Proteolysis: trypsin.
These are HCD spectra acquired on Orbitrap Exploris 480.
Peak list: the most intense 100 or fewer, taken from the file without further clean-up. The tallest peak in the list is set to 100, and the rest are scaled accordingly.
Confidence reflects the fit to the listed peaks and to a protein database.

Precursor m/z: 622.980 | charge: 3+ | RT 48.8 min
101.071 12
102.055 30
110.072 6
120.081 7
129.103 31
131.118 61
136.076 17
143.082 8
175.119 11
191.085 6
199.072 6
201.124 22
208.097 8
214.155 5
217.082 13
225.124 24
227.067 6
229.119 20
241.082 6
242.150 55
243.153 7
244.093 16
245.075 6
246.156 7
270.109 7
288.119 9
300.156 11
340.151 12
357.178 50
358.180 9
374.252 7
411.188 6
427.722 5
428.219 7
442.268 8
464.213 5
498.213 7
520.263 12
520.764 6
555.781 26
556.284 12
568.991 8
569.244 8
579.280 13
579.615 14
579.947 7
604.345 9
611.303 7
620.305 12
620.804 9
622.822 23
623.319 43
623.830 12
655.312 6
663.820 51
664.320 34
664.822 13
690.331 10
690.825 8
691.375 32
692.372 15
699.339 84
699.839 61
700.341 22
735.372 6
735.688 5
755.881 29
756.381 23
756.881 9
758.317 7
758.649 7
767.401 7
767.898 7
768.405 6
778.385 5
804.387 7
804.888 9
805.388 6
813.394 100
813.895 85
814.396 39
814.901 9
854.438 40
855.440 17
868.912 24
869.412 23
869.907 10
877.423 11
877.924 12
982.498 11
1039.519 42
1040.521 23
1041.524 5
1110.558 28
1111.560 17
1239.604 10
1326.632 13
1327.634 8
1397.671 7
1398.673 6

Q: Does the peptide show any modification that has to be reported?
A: Nope.

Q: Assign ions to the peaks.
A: 101.071 Imm-Q, 102.055 Imm-E, 136.076 Imm-Y, 175.119 y_1, 199.072 internal-SE-18, 201.124 internal-DI-28, 214.155 a_2, 217.082 internal-SE, 225.124 b_2-17, 229.119 internal-DI, 242.150 b_2, 243.153 b_2 13C, 244.093 internal-QD, 246.156 y_2, 270.109 internal-ASE-18, 288.119 internal-ASE, 300.156 internal-DIA, 340.151 b_3-17, 357.178 b_3, 358.180 b_3 13C, 374.252 y_3, 427.722 y_7^2, 520.263 y_9^2, 520.764 y_9^2 13C, 555.781 y_10^2, 556.284 y_10^2 13C, 604.345 y_5, 611.303 b_6-17, 620.305 y_11^2, 620.804 y_11^2 13C, 655.312 y_12-17^2, 663.820 y_12^2, 664.320 y_12^2 13C, 664.822 y_12^2 13C2, 690.331 y_13-18^2, 691.375 y_6, 692.372 y_6 13C, 699.339 y_13^2, 699.839 y_13^2 13C, 700.341 y_13^2 13C2, 755.881 y_14^2, 756.381 y_14^2 13C, 756.881 y_14^2 13C2, 804.387 y_15-18^2, 804.888 y_15-17^2, 805.388 y_15-17^2 13C, 813.394 y_15^2, 813.895 y_15^2 13C, 814.396 y_15^2 13C2, 814.901 y_15^2 13C3, 854.438 y_7, 855.440 y_7 13C, 868.912 y_16-17^2, 869.412 y_16-17^2 13C, 869.907 y_16-17^2 13C2, 877.423 y_16^2, 877.924 y_16^2 13C, 982.498 y_8, 1039.519 y_9, 1040.521 y_9 13C, 1041.524 y_9 13C2, 1110.558 y_10, 1111.560 y_10 13C, 1239.604 y_11, 1326.632 y_12, 1327.634 y_12 13C, 1397.671 y_13, 1398.673 y_13 13C

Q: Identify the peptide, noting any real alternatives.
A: LQDIASEAGQYSTEKAR (99%)

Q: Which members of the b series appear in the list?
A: b2 and b3.

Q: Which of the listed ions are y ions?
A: y1, y2, y3, y5, y6, y7, y8, y9, y10, y11, y12, y13, y14, y15 and y16.

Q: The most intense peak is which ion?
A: m/z 813.394 is y_15^2: the last 15 residues (DIASEAGQYSTEKAR), charge 2+.